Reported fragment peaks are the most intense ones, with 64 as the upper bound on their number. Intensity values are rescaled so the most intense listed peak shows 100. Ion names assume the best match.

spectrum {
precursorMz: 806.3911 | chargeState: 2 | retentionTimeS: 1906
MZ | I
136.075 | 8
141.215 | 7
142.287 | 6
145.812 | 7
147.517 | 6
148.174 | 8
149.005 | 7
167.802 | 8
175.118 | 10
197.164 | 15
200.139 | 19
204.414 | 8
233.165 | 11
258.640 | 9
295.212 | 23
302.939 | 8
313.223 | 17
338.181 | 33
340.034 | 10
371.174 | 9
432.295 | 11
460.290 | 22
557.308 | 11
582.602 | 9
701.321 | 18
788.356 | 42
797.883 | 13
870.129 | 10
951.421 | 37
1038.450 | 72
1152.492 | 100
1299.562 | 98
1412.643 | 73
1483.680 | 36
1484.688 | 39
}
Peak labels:
* 1152.49 = y9
* 1299.56 = y10
* 1412.64 = y11
* 1038.45 = y8
* 788.36 = y6
* 1484.69 = y12 M+1
* 951.42 = y7
* 1483.68 = y12
* 338.18 = y2
* 295.21 = b3-H2O
* 460.29 = b4
* 200.14 = b2
* 701.32 = y5
* 313.22 = b3
* 797.88 = p-NH3^2
* 432.30 = a4
* 557.31 = b5-NH3
* 175.12 = y1
* 136.08 = Imm-Y
Sequence: KALFNSYSYAEYR
Chance of being right: 99%
Close rivals: none
Modifications: none
Formula: C75H106N18O22
Mass error: -3.3 ppm
Taxon: Flavobacterium johnsoniae
Precursor neutral mass: 1610.768 Da
Cleavage: one end was not made by the enzyme
Order not fixed by the main ion series: Y9-E11

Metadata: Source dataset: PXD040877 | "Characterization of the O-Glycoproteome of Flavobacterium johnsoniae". Sample from Flavobacterium johnsoniae UW101. The digestion used trypsin. Data were collected on Orbitrap Fusion Lumos.